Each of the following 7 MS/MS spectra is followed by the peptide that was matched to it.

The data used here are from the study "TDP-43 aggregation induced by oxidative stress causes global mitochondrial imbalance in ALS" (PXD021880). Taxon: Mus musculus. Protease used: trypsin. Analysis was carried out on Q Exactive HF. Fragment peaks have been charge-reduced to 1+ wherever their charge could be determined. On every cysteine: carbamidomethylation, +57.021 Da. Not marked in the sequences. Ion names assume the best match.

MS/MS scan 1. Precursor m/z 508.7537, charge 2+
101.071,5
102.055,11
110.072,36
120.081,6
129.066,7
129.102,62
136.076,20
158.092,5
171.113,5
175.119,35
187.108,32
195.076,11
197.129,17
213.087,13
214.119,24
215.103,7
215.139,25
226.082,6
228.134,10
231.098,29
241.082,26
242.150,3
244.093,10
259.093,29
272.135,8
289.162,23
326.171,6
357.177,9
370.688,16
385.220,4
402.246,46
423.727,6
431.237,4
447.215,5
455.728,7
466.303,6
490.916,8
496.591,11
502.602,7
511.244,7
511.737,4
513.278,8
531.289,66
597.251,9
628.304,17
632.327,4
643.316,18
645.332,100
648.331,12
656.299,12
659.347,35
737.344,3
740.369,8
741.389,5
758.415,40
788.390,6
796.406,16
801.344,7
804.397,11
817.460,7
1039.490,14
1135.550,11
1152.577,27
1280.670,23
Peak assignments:
ion	m/z
y1	175.119
y2	289.162
y3	402.246
y4	531.289
y5	645.332
y6	758.415
b2	259.093
y1-NH3	158.092
y2-NH3	272.135
y3-NH3	385.220
y4-H2O	513.278
y5-NH3	628.304
y6-NH3	741.389
b2-H2O	241.082
b5-H2O	597.251
a1	102.055
a2	231.098
int. NE-H2O	226.082
int. IN	228.134
int. NE	244.093
int. EIN	357.177
First choice: EEINELNR, probability 99%
Mods: none; Calculated mass: 1015.4934 Da; Precursor error: -0.6 ppm; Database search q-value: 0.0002

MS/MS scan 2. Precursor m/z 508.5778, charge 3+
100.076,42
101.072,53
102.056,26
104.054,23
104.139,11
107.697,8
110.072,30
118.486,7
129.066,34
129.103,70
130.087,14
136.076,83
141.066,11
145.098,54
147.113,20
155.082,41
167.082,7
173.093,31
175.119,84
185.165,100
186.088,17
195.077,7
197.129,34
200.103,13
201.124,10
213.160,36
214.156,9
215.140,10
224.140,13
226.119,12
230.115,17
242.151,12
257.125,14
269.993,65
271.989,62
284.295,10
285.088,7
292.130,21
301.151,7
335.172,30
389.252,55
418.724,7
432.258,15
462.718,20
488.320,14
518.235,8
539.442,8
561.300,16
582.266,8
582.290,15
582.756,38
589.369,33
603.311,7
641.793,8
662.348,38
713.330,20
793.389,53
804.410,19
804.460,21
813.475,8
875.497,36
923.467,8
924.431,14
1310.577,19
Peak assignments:
ion	m/z
y1	175.119
y3	432.258
y4	561.300
y5	662.348
y6	793.389
y7	924.431
y7^2+	462.718
y10^2+	641.793
b2	242.151
y8-H2O^2+	518.235
y9-H2O^2+	582.266
y9-NH3^2+	582.756
b2-H2O	224.140
b5-H2O	582.290
b6-H2O	713.330
a1	101.072
a2	214.156
imm(E)	102.056
imm(M)	104.054
First choice: QLTQEMMTEKER, probability 99%
Mods: none; Calculated mass: 1522.7120 Da; Precursor error: -0.3 ppm; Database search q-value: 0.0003

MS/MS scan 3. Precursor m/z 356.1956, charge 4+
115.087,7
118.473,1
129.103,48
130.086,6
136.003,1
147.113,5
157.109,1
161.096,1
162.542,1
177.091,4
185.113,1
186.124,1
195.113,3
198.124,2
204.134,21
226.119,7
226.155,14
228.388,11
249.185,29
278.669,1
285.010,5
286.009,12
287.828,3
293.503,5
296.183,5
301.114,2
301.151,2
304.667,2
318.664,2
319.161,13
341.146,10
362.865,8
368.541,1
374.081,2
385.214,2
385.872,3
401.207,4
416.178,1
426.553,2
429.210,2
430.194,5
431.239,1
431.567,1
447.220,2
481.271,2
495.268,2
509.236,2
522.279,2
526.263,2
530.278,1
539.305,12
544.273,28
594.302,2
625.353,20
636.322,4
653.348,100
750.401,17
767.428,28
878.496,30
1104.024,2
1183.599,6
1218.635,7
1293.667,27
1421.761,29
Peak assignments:
ion	m/z
y1	147.113
y2	204.134
y3	319.161
y4	447.220
y5	544.273
y7^2+	385.214
b2^2+	157.109
b4	539.305
b5	653.348
b6	750.401
b7	878.496
b7^3+	293.503
b9^3+	368.541
b10	1218.635
y1-H2O	129.103
y1-NH3	130.086
y2-H2O	186.124
y3-H2O	301.151
y4-H2O	429.210
y4-NH3	430.194
y5-H2O	526.263
b2-NH3	296.183
b4-NH3	522.279
b5-NH3	636.322
b5-NH3^2+	318.664
b7-NH3^2+	431.239
a5	625.353
precursor	1421.761
int. PQ-CO	198.124
int. PQ	226.119
int. PK	226.155
int. QDG	301.114
int. PEN	341.146
First choice: RRPENPKPQDGK, probability 99%
Mods: none; Calculated mass: 1420.7535 Da; Precursor error: -0.2 ppm; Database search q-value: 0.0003

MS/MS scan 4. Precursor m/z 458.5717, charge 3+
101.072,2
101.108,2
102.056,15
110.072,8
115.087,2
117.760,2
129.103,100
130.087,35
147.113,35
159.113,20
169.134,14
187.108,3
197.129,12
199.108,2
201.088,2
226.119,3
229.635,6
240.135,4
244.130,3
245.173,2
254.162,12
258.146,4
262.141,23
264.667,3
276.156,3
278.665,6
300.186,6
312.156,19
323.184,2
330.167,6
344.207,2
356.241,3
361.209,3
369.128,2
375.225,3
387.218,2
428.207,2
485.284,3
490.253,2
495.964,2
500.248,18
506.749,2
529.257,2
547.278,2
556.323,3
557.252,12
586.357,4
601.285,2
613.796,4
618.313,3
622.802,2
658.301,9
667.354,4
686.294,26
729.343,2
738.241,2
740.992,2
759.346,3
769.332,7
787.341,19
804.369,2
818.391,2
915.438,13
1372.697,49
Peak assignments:
ion	m/z
y1	147.113
y2	276.156
y3	375.225
y4	490.253
y5	618.313
y7	818.391
b3	356.241
b4	485.284
b5	556.323
b5^2+	278.665
b9^2+	500.248
y1-H2O	129.103
y1-NH3	130.087
y2-H2O	258.146
y5-NH3	601.285
y6-H2O	729.343
imm(Q)	101.072
imm(K)	101.108
imm(E)	102.056
First choice: RAKEAAEQDVEK, probability 99%
Mods: none; Calculated mass: 1372.6947 Da; Precursor error: -1.0 ppm; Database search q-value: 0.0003

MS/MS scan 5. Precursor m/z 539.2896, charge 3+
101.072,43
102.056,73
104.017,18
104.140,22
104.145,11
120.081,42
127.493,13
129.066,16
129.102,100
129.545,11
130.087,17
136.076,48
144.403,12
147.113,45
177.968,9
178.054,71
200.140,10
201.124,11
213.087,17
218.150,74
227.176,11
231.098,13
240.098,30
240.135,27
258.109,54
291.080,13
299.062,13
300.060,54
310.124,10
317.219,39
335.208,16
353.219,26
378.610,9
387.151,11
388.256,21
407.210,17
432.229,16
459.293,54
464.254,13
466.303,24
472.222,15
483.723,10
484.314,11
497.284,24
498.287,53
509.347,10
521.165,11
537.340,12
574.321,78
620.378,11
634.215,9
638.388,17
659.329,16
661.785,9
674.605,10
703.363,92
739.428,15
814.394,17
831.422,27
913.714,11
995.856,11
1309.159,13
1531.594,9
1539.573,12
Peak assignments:
ion	m/z
y1	147.113
y2	218.150
y3	317.219
y4	388.256
y5	459.293
y6	574.321
y7	703.363
y8	831.422
b4	484.314
y1-H2O	129.102
y1-NH3	130.087
y2-H2O	200.140
y2-NH3	201.124
y8-NH3	814.394
y8-H2O^2+	407.210
y9-NH3^2+	472.222
b2-H2O	240.135
b3-H2O	353.219
b4-H2O	466.303
b5-H2O	537.340
b6-H2O	638.388
a1	102.056
int. TE-H2O	213.087
int. LL	227.176
int. TE	231.098
int. EQ-H2O	240.098
int. EQ	258.109
int. EQE	387.151
imm(Q)	101.072
First choice: EKLLATEQEDAAVAK, probability 99%
Mods: none; Calculated mass: 1614.8465 Da; Precursor error: +0.3 ppm; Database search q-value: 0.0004

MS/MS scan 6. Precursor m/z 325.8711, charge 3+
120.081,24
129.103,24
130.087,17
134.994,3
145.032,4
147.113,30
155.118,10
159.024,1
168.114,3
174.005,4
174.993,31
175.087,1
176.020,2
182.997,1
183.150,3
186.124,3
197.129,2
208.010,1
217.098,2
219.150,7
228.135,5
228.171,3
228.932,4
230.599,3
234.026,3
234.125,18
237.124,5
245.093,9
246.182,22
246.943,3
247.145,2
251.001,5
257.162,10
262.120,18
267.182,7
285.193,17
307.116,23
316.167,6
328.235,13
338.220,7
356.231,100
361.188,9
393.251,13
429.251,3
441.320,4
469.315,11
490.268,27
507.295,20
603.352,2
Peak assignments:
ion	m/z
y1	147.113
y2	246.182
y3	393.251
y3^2+	197.129
y4	507.295
b2	186.124
b3	285.193
b4	356.231
b5	469.315
y1-H2O	129.103
y1-NH3	130.087
y2-H2O	228.171
y4-NH3	490.268
y5-NH3	603.352
b2-H2O	168.114
b3-H2O	267.182
b4-H2O	338.220
a4	328.235
a5	441.320
int. FV-CO	219.150
int. IN	228.135
int. NF-CO	234.125
int. FV	247.145
int. NF	262.120
int. NFV	361.188
imm(F)	120.081
First choice: KGVAINFVK, probability 99%
Mods: none; Calculated mass: 974.5913 Da; Precursor error: +0.2 ppm; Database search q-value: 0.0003

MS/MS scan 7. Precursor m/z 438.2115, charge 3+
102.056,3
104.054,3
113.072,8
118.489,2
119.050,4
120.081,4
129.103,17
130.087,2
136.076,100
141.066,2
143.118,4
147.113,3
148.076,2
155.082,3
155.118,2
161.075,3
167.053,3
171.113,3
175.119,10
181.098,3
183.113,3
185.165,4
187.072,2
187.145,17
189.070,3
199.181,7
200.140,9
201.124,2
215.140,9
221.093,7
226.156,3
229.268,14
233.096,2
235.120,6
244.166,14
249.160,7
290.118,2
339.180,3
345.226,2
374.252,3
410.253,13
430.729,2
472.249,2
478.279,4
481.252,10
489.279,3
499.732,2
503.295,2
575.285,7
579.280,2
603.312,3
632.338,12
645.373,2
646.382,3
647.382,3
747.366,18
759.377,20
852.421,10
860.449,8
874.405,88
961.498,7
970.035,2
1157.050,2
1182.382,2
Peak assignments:
ion	m/z
y1	175.119
y3	374.252
y4	503.295
y5	632.338
y6	747.366
y7	860.449
y7^2+	430.729
y8	961.498
y8^2+	481.252
y10^2+	575.285
b2	221.093
y8-H2O^2+	472.249
int. GMT	290.118
imm(E)	102.056
imm(M)	104.054
imm(Y)	136.076
First choice: YGMTLDEEKAR, probability 99%
Mods: none; Calculated mass: 1311.6129 Da; Precursor error: -0.2 ppm; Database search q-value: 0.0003